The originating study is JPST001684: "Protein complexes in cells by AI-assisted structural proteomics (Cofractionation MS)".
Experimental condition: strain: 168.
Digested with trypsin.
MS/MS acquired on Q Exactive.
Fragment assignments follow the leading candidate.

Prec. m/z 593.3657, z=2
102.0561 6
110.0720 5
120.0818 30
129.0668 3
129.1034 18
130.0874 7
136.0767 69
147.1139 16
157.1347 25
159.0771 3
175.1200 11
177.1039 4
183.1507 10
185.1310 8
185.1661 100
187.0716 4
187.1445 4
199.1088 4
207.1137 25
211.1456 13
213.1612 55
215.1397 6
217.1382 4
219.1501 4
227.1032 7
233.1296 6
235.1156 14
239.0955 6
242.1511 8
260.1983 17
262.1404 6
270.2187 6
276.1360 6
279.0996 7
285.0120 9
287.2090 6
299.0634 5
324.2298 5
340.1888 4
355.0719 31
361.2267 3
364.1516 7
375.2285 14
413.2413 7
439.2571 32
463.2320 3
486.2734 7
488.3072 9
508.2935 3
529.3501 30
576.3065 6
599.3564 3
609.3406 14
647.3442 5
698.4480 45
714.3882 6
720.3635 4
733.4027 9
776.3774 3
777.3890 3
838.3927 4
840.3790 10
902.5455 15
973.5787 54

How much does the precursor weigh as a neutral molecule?
1184.717 Da [(m/z − 1.00728) × 2].

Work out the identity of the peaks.
120.0818 immonium F, 129.0668 internal AG, 129.1034 y1-H2O, 130.0874 y1-NH3, 147.1139 y1, 157.1347 internal LA-CO, 183.1507 internal PL-CO, 185.1310 internal LA, 185.1661 a2, 211.1456 internal PL, 213.1612 b2, 242.1511 internal LAG, 260.1983 y2, 276.1360 internal AGF, 324.2298 internal PLI, 375.2285 y3, 439.2571 internal PLID, 488.3072 y4, 698.4480 y6, 902.5455 y8, 973.5787 y9

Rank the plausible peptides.
VLAGFPLIDIK
How sure: almost certain